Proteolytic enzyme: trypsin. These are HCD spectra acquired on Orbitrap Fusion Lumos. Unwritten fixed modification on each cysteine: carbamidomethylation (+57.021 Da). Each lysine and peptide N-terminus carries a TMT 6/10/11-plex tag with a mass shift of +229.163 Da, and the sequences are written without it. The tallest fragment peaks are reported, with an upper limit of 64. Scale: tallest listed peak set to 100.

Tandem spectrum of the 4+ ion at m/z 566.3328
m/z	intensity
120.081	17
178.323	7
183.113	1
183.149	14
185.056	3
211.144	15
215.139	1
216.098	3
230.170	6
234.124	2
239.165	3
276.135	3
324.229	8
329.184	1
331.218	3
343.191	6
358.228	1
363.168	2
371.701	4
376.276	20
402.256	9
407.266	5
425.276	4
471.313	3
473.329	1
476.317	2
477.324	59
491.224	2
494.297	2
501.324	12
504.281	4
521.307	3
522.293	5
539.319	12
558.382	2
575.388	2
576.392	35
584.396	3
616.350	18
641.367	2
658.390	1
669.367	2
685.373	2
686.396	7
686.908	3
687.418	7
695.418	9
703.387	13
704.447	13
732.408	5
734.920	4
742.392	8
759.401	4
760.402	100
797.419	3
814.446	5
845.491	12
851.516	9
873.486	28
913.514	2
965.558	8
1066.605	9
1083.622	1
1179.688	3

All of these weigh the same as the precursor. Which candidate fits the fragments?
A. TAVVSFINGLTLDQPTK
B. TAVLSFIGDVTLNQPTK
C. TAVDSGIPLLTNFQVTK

Answer: C

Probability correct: 0.99
Peak annotations:
376.276: y1
477.324: y2
239.165: y2^2
576.392: y3
704.447: y4
851.516: y5
965.558: y6
1066.605: y7
1179.688: y8
695.418: y10^2
331.218: b1
402.256: b2
501.324: b3
616.350: b4
703.387: b5
760.402: b6
873.486: b7
1083.622: b9
558.382: y3-H2O
687.418: y4-NH3
686.908: y10-NH3^2
685.373: b5-H2O
742.392: b6-H2O
473.329: a3
732.408: a6
845.491: a7
183.149: int IP-CO
211.144: int IP
215.139: int LT
216.098: int TN
276.135: int FQ
324.229: int IPL
329.184: int LTN
363.168: int TNF
425.276: int PLLT
491.224: int TNFQ
539.319: int PLLTN
120.081: imm. F
230.170: whole tag